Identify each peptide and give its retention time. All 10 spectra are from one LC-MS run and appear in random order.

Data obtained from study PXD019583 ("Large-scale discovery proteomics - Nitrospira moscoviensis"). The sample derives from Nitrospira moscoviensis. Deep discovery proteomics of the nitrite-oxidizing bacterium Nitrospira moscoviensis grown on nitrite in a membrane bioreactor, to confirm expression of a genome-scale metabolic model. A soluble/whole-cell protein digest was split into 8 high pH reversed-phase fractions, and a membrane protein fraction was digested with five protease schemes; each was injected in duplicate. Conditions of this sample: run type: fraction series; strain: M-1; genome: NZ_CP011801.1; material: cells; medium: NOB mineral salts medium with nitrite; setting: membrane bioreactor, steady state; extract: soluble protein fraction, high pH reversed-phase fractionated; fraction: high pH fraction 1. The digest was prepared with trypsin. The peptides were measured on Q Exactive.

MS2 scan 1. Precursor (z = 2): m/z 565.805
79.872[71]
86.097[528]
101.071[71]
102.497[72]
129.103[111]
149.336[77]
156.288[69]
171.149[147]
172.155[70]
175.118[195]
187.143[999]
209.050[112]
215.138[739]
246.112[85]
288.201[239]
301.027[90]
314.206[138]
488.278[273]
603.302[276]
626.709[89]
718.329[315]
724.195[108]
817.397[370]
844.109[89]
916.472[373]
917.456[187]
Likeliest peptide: TLVVDDAEIR, firm
Interpreted peaks:
79.872[71] = unassigned
86.097[528] = imm. L/I
101.071[71] = unassigned
102.497[72] = unassigned
129.103[111] = unassigned
149.336[77] = unassigned
156.288[69] = unassigned
171.149[147] = unassigned
172.155[70] = unassigned
175.118[195] = y1
187.143[999] = a2
209.050[112] = unassigned
215.138[739] = b2
246.112[85] = unassigned
288.201[239] = y2
301.027[90] = unassigned
314.206[138] = b3
488.278[273] = y4
603.302[276] = y5
626.709[89] = unassigned
718.329[315] = y6
724.195[108] = unassigned
817.397[370] = y7
844.109[89] = unassigned
916.472[373] = y8
917.456[187] = unassigned
Eluted at 44.1 min

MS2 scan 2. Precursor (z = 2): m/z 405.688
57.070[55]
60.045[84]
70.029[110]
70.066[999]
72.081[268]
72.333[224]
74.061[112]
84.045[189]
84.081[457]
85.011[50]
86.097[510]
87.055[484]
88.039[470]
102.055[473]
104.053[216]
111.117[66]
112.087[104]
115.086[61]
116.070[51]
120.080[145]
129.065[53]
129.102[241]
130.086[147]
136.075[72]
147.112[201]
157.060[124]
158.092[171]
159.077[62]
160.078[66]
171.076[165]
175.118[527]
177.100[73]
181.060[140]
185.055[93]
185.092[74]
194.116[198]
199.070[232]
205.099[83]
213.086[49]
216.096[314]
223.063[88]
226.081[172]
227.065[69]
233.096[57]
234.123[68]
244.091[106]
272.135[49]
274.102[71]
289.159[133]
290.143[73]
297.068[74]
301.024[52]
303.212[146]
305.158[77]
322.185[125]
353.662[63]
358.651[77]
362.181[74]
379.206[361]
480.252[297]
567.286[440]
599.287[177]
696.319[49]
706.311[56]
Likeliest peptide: NESTGFR, firm
Interpreted peaks:
57.070[55] = unassigned
60.045[84] = imm. S
70.029[110] = unassigned
70.066[999] = unassigned
72.081[268] = unassigned
72.333[224] = unassigned
74.061[112] = imm. T
84.045[189] = imm. E-H2O
84.081[457] = unassigned
85.011[50] = unassigned
86.097[510] = unassigned
87.055[484] = a1
88.039[470] = unassigned
102.055[473] = imm. E
104.053[216] = unassigned
111.117[66] = unassigned
112.087[104] = imm. R-NH3
115.086[61] = unassigned
116.070[51] = unassigned
120.080[145] = imm. F
129.065[53] = unassigned
129.102[241] = unassigned
130.086[147] = unassigned
136.075[72] = unassigned
147.112[201] = unassigned
157.060[124] = unassigned
158.092[171] = y1-NH3
159.077[62] = unassigned
160.078[66] = unassigned
171.076[165] = unassigned
175.118[527] = y1
177.100[73] = unassigned
181.060[140] = unassigned
185.055[93] = unassigned
185.092[74] = unassigned
194.116[198] = unassigned
199.070[232] = unassigned
205.099[83] = unassigned
213.086[49] = unassigned
216.096[314] = a2
223.063[88] = unassigned
226.081[172] = b2-H2O
227.065[69] = b2-NH3
233.096[57] = unassigned
234.123[68] = unassigned
244.091[106] = b2
272.135[49] = unassigned
274.102[71] = unassigned
289.159[133] = unassigned
290.143[73] = unassigned
297.068[74] = unassigned
301.024[52] = unassigned
303.212[146] = unassigned
305.158[77] = y2-NH3
322.185[125] = y2
353.662[63] = unassigned
358.651[77] = unassigned
362.181[74] = y3-NH3
379.206[361] = y3
480.252[297] = y4
567.286[440] = y5
599.287[177] = unassigned
696.319[49] = unassigned
706.311[56] = unassigned
Eluted at 6.9 min

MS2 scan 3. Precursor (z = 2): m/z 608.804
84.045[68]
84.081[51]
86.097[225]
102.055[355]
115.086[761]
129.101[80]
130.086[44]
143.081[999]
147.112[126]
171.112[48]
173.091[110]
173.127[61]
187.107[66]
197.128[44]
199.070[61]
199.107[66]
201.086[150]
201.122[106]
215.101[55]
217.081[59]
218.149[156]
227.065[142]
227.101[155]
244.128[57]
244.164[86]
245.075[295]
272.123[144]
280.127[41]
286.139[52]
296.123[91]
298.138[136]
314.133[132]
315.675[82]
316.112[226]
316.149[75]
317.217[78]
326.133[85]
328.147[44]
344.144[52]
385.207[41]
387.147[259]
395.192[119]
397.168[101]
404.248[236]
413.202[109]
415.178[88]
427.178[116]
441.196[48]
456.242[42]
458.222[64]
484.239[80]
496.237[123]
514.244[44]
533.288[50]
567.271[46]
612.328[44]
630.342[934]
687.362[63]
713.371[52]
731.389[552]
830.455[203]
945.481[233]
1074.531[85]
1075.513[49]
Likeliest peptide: AAEDVTPESVAK, firm
Interpreted peaks:
84.045[68] = imm. E-H2O
84.081[51] = imm. K-NH3
86.097[225] = unassigned
102.055[355] = imm. E
115.086[761] = a2
129.101[80] = y1-H2O
130.086[44] = y1-NH3
143.081[999] = b2
147.112[126] = y1
171.112[48] = internal VA
173.091[110] = internal AE-CO
173.127[61] = unassigned
187.107[66] = internal SV
197.128[44] = unassigned
199.070[61] = internal ES-H2O
199.107[66] = internal TP
201.086[150] = internal AE
201.122[106] = y2-NH3
215.101[55] = internal DV
217.081[59] = internal ES
218.149[156] = y2
227.065[142] = internal ED-H2O
227.101[155] = internal PE
244.128[57] = a3
244.164[86] = unassigned
245.075[295] = internal ED
272.123[144] = b3
280.127[41] = unassigned
286.139[52] = unassigned
296.123[91] = internal PES-H2O
298.138[136] = internal DVT-H2O
314.133[132] = internal PES
315.675[82] = y6²⁺
316.112[226] = internal AED
316.149[75] = internal DVT
317.217[78] = y3
326.133[85] = internal EDV-H2O
328.147[44] = internal TPE
344.144[52] = internal EDV
385.207[41] = unassigned
387.147[259] = b4
395.192[119] = unassigned
397.168[101] = unassigned
404.248[236] = y4
413.202[109] = internal DVTP
415.178[88] = internal AEDV
427.178[116] = unassigned
441.196[48] = unassigned
456.242[42] = unassigned
458.222[64] = unassigned
484.239[80] = internal PESVA
496.237[123] = unassigned
514.244[44] = unassigned
533.288[50] = y5
567.271[46] = unassigned
612.328[44] = y6-H2O
630.342[934] = y6
687.362[63] = unassigned
713.371[52] = unassigned
731.389[552] = y7
830.455[203] = y8
945.481[233] = y9
1074.531[85] = y10
1075.513[49] = unassigned
Eluted at 26.6 min

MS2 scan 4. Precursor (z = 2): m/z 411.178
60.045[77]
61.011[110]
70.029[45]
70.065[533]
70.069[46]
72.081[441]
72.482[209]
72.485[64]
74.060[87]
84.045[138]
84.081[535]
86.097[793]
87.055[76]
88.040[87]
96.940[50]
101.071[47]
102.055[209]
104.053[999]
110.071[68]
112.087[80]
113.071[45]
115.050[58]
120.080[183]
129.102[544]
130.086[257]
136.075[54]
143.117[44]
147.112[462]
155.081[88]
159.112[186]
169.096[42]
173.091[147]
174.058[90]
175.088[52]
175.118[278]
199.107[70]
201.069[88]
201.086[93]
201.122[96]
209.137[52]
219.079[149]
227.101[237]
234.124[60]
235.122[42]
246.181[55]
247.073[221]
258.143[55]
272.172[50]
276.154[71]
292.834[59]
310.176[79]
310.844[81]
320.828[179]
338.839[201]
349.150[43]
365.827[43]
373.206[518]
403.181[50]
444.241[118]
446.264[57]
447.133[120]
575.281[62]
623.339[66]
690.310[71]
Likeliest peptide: MDMAPEK, firm
Interpreted peaks:
60.045[77] = unassigned
61.011[110] = unassigned
70.029[45] = unassigned
70.065[533] = imm. P
70.069[46] = unassigned
72.081[441] = unassigned
72.482[209] = unassigned
72.485[64] = unassigned
74.060[87] = unassigned
84.045[138] = imm. E-H2O
84.081[535] = imm. K-NH3
86.097[793] = unassigned
87.055[76] = unassigned
88.040[87] = imm. D
96.940[50] = unassigned
101.071[47] = unassigned
102.055[209] = imm. E
104.053[999] = imm. M
110.071[68] = unassigned
112.087[80] = unassigned
113.071[45] = unassigned
115.050[58] = unassigned
120.080[183] = unassigned
129.102[544] = y1-H2O
130.086[257] = y1-NH3
136.075[54] = unassigned
143.117[44] = unassigned
147.112[462] = y1
155.081[88] = unassigned
159.112[186] = unassigned
169.096[42] = unassigned
173.091[147] = unassigned
174.058[90] = unassigned
175.088[52] = unassigned
175.118[278] = unassigned
199.107[70] = unassigned
201.069[88] = unassigned
201.086[93] = unassigned
201.122[96] = unassigned
209.137[52] = unassigned
219.079[149] = a2
227.101[237] = unassigned
234.124[60] = unassigned
235.122[42] = unassigned
246.181[55] = unassigned
247.073[221] = b2
258.143[55] = y2-H2O
272.172[50] = unassigned
276.154[71] = y2
292.834[59] = unassigned
310.176[79] = unassigned
310.844[81] = unassigned
320.828[179] = unassigned
338.839[201] = unassigned
349.150[43] = unassigned
365.827[43] = unassigned
373.206[518] = y3
403.181[50] = unassigned
444.241[118] = y4
446.264[57] = unassigned
447.133[120] = unassigned
575.281[62] = y5
623.339[66] = unassigned
690.310[71] = y6
Eluted at 15.3 min

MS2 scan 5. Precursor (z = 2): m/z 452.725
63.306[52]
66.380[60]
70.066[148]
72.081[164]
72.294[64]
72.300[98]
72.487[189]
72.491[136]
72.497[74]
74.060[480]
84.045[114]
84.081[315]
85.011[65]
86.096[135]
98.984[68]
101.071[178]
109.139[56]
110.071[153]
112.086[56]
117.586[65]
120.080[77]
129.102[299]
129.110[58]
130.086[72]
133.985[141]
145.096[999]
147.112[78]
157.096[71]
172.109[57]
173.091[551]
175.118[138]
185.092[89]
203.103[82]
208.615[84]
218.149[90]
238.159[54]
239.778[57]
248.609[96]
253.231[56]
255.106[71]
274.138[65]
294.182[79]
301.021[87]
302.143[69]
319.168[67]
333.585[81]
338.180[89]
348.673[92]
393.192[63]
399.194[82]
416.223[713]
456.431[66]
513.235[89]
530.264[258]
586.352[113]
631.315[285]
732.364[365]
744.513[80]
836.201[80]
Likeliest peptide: TATTNPSGR, firm
Interpreted peaks:
63.306[52] = unassigned
66.380[60] = unassigned
70.066[148] = imm. P
72.081[164] = unassigned
72.294[64] = unassigned
72.300[98] = unassigned
72.487[189] = unassigned
72.491[136] = unassigned
72.497[74] = unassigned
74.060[480] = a1
84.045[114] = unassigned
84.081[315] = unassigned
85.011[65] = unassigned
86.096[135] = unassigned
98.984[68] = unassigned
101.071[178] = unassigned
109.139[56] = unassigned
110.071[153] = unassigned
112.086[56] = imm. R-NH3
117.586[65] = unassigned
120.080[77] = unassigned
129.102[299] = unassigned
129.110[58] = unassigned
130.086[72] = unassigned
133.985[141] = unassigned
145.096[999] = a2
147.112[78] = unassigned
157.096[71] = internal PS-CO
172.109[57] = unassigned
173.091[551] = b2
175.118[138] = y1
185.092[89] = internal PS
203.103[82] = internal TT
208.615[84] = y4²⁺
218.149[90] = unassigned
238.159[54] = unassigned
239.778[57] = unassigned
248.609[96] = unassigned
253.231[56] = unassigned
255.106[71] = unassigned
274.138[65] = b3
294.182[79] = unassigned
301.021[87] = unassigned
302.143[69] = y3-NH3
319.168[67] = y3
333.585[81] = unassigned
338.180[89] = unassigned
348.673[92] = unassigned
393.192[63] = unassigned
399.194[82] = y4-NH3
416.223[713] = y4
456.431[66] = unassigned
513.235[89] = y5-NH3
530.264[258] = y5
586.352[113] = unassigned
631.315[285] = y6
732.364[365] = y7
744.513[80] = unassigned
836.201[80] = unassigned
Eluted at 0.7 min

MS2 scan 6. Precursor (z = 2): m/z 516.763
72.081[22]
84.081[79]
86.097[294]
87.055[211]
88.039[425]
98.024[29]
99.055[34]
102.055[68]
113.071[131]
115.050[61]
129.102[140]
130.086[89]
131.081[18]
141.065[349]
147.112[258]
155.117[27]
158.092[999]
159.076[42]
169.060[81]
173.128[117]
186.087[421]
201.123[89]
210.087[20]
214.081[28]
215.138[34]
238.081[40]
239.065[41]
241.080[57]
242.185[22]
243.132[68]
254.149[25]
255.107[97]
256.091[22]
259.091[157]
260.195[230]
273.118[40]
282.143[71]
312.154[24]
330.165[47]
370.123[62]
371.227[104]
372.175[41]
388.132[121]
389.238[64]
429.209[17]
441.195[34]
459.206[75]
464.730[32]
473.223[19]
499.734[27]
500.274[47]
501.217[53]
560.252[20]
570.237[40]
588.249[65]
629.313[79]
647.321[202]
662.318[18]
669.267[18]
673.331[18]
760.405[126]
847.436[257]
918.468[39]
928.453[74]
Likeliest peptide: NASLEEEIK, firm
Interpreted peaks:
72.081[22] = unassigned
84.081[79] = imm. K-NH3
86.097[294] = imm. L/I
87.055[211] = a1
88.039[425] = unassigned
98.024[29] = unassigned
99.055[34] = unassigned
102.055[68] = imm. E
113.071[131] = unassigned
115.050[61] = unassigned
129.102[140] = y1-H2O
130.086[89] = y1-NH3
131.081[18] = internal AS-CO
141.065[349] = internal AS-H2O
147.112[258] = y1
155.117[27] = unassigned
158.092[999] = a2
159.076[42] = internal AS
169.060[81] = b2-NH3
173.128[117] = internal SL-CO
186.087[421] = b2
201.123[89] = internal SL
210.087[20] = unassigned
214.081[28] = unassigned
215.138[34] = internal LE-CO
238.081[40] = unassigned
239.065[41] = unassigned
241.080[57] = internal EE-H2O
242.185[22] = y2-H2O
243.132[68] = internal LE
254.149[25] = unassigned
255.107[97] = b3-H2O
256.091[22] = b3-NH3
259.091[157] = internal EE
260.195[230] = y2
273.118[40] = b3
282.143[71] = unassigned
312.154[24] = internal SLE-H2O
330.165[47] = internal SLE
370.123[62] = internal EEE-H2O
371.227[104] = y3-H2O
372.175[41] = internal LEE
388.132[121] = internal EEE
389.238[64] = y3
429.209[17] = unassigned
441.195[34] = unassigned
459.206[75] = internal SLEE
464.730[32] = unassigned
473.223[19] = unassigned
499.734[27] = unassigned
500.274[47] = y4-H2O
501.217[53] = internal LEEE
560.252[20] = unassigned
570.237[40] = unassigned
588.249[65] = unassigned
629.313[79] = y5-H2O
647.321[202] = y5
662.318[18] = unassigned
669.267[18] = unassigned
673.331[18] = unassigned
760.405[126] = y6
847.436[257] = y7
918.468[39] = y8
928.453[74] = unassigned
Eluted at 29.3 min

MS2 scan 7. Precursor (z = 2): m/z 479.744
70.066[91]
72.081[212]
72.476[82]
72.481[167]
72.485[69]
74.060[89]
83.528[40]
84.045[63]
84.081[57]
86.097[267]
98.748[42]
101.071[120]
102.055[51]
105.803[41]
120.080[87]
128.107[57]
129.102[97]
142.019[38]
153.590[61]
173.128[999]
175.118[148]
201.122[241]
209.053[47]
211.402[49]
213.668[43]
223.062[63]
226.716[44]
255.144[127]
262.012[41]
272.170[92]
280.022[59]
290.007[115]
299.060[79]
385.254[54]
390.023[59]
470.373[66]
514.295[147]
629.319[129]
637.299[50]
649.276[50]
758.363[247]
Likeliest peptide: TVEDELPR, firm
Interpreted peaks:
70.066[91] = imm. P
72.081[212] = imm. V
72.476[82] = unassigned
72.481[167] = unassigned
72.485[69] = unassigned
74.060[89] = a1
83.528[40] = unassigned
84.045[63] = imm. E-H2O
84.081[57] = unassigned
86.097[267] = imm. L/I
98.748[42] = unassigned
101.071[120] = unassigned
102.055[51] = imm. E
105.803[41] = unassigned
120.080[87] = unassigned
128.107[57] = unassigned
129.102[97] = unassigned
142.019[38] = unassigned
153.590[61] = unassigned
173.128[999] = a2
175.118[148] = y1
201.122[241] = b2
209.053[47] = unassigned
211.402[49] = unassigned
213.668[43] = unassigned
223.062[63] = unassigned
226.716[44] = unassigned
255.144[127] = y2-NH3
262.012[41] = unassigned
272.170[92] = y2
280.022[59] = unassigned
290.007[115] = unassigned
299.060[79] = unassigned
385.254[54] = y3
390.023[59] = unassigned
470.373[66] = unassigned
514.295[147] = y4
629.319[129] = y5
637.299[50] = unassigned
649.276[50] = unassigned
758.363[247] = y6
Eluted at 33.4 min

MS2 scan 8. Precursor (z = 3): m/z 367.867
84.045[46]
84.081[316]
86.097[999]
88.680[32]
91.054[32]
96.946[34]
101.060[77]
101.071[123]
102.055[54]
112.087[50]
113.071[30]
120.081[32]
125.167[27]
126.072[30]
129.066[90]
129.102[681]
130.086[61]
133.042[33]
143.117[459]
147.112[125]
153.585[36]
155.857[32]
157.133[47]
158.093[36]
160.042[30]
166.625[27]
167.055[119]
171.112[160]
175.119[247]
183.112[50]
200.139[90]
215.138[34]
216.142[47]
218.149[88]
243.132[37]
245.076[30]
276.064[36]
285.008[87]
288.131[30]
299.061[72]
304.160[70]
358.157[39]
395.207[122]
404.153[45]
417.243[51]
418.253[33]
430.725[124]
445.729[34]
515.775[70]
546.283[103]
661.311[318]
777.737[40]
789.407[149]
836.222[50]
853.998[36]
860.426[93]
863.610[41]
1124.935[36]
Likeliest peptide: AGLAKDELER, firm
Interpreted peaks:
84.045[46] = imm. E-H2O
84.081[316] = imm. K-NH3
86.097[999] = imm. L/I
88.680[32] = unassigned
91.054[32] = unassigned
96.946[34] = unassigned
101.060[77] = unassigned
101.071[123] = a2
102.055[54] = imm. E
112.087[50] = imm. R-NH3
113.071[30] = unassigned
120.081[32] = unassigned
125.167[27] = unassigned
126.072[30] = unassigned
129.066[90] = b2
129.102[681] = unassigned
130.086[61] = unassigned
133.042[33] = unassigned
143.117[459] = internal GL-CO
147.112[125] = unassigned
153.585[36] = unassigned
155.857[32] = unassigned
157.133[47] = unassigned
158.093[36] = y1-NH3
160.042[30] = unassigned
166.625[27] = unassigned
167.055[119] = unassigned
171.112[160] = internal GL
175.119[247] = y1
183.112[50] = unassigned
200.139[90] = internal AK
215.138[34] = internal EL-CO
216.142[47] = unassigned
218.149[88] = unassigned
243.132[37] = internal EL
245.076[30] = internal DE
276.064[36] = unassigned
285.008[87] = unassigned
288.131[30] = unassigned
299.061[72] = unassigned
304.160[70] = y2
358.157[39] = internal DEL
395.207[122] = y6²⁺
404.153[45] = unassigned
417.243[51] = y3
418.253[33] = unassigned
430.725[124] = y7²⁺
445.729[34] = unassigned
515.775[70] = y9²⁺
546.283[103] = y4
661.311[318] = y5
777.737[40] = unassigned
789.407[149] = y6
836.222[50] = unassigned
853.998[36] = unassigned
860.426[93] = unassigned
863.610[41] = unassigned
1124.935[36] = unassigned
Eluted at 18.7 min

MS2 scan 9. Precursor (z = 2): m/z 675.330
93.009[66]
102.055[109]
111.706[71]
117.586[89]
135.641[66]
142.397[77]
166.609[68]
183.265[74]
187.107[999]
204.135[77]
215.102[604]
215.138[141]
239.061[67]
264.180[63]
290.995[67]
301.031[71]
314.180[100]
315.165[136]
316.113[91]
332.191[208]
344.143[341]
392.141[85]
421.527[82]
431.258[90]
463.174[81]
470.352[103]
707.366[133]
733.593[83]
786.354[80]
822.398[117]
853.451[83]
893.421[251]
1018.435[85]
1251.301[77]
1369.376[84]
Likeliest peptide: DVEIADEFVQGK, firm
Interpreted peaks:
93.009[66] = unassigned
102.055[109] = imm. E
111.706[71] = unassigned
117.586[89] = unassigned
135.641[66] = unassigned
142.397[77] = unassigned
166.609[68] = unassigned
183.265[74] = unassigned
187.107[999] = a2
204.135[77] = y2
215.102[604] = b2
215.138[141] = unassigned
239.061[67] = unassigned
264.180[63] = unassigned
290.995[67] = unassigned
301.031[71] = unassigned
314.180[100] = y3-H2O
315.165[136] = y3-NH3
316.113[91] = internal ADE
332.191[208] = y3
344.143[341] = b3
392.141[85] = internal DEF
421.527[82] = unassigned
431.258[90] = y4
463.174[81] = unassigned
470.352[103] = unassigned
707.366[133] = y6
733.593[83] = unassigned
786.354[80] = unassigned
822.398[117] = y7
853.451[83] = unassigned
893.421[251] = y8
1018.435[85] = unassigned
1251.301[77] = unassigned
1369.376[84] = unassigned
Eluted at 65.1 min

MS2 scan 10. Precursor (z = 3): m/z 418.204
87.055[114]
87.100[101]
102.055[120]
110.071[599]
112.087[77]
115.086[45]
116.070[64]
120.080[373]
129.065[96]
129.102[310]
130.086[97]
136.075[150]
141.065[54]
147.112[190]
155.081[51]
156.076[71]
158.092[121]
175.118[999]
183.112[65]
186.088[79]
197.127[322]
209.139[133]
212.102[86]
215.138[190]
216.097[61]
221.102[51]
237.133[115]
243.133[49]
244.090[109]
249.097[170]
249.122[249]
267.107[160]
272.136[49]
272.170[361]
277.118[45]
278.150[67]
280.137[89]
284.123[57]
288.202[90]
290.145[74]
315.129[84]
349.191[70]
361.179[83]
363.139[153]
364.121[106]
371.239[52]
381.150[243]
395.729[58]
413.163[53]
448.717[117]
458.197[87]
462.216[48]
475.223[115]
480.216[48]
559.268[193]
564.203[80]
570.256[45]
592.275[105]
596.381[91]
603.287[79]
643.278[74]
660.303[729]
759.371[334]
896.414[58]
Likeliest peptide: INEHVGGANADR, firm
Interpreted peaks:
87.055[114] = imm. N
87.100[101] = unassigned
102.055[120] = imm. E
110.071[599] = imm. H
112.087[77] = imm. R-NH3
115.086[45] = unassigned
116.070[64] = unassigned
120.080[373] = unassigned
129.065[96] = unassigned
129.102[310] = unassigned
130.086[97] = unassigned
136.075[150] = unassigned
141.065[54] = unassigned
147.112[190] = unassigned
155.081[51] = unassigned
156.076[71] = unassigned
158.092[121] = y1-NH3
175.118[999] = y1
183.112[65] = unassigned
186.088[79] = internal GGA
197.127[322] = unassigned
209.139[133] = unassigned
212.102[86] = unassigned
215.138[190] = unassigned
216.097[61] = unassigned
221.102[51] = unassigned
237.133[115] = unassigned
243.133[49] = unassigned
244.090[109] = unassigned
249.097[170] = unassigned
249.122[249] = unassigned
267.107[160] = unassigned
272.136[49] = y2-H2O
272.170[361] = unassigned
277.118[45] = unassigned
278.150[67] = unassigned
280.137[89] = unassigned
284.123[57] = unassigned
288.202[90] = unassigned
290.145[74] = y2
315.129[84] = unassigned
349.191[70] = unassigned
361.179[83] = y3
363.139[153] = internal NEH-H2O
364.121[106] = unassigned
371.239[52] = unassigned
381.150[243] = internal NEH
395.729[58] = unassigned
413.163[53] = unassigned
448.717[117] = y9²⁺
458.197[87] = y4-NH3
462.216[48] = unassigned
475.223[115] = y4
480.216[48] = internal NEHV
559.268[193] = unassigned
564.203[80] = unassigned
570.256[45] = y11²⁺
592.275[105] = unassigned
596.381[91] = unassigned
603.287[79] = y6
643.278[74] = y7-NH3
660.303[729] = y7
759.371[334] = y8
896.414[58] = unassigned
Eluted at 10.5 min